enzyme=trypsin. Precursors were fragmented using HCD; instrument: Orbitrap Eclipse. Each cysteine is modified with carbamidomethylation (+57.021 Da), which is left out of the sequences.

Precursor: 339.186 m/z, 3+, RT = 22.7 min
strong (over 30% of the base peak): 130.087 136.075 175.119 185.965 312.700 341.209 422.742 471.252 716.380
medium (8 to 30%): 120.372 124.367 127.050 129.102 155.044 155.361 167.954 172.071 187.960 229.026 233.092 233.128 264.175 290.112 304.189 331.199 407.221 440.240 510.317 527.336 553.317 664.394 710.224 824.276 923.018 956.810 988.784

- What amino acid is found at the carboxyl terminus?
  R = arginine.

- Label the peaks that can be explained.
  * 175.119 = y1 +R
* 527.336 = y4 +PVR
* 264.175 = y4^2
* 312.700 = y5^2 +P
* 341.209 = y6^2 +G
* 422.742 = y7^2 +Y
* 172.071 = b2 +GN
* 510.317 = y4-17
* 304.189 = y5-17^2
* 664.394 = y6-17
* 471.252 = y8-17^2
* 155.044 = b2-17
* 136.075 = immonium Y

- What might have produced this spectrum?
  GNYGPPVRR (confidence 99%)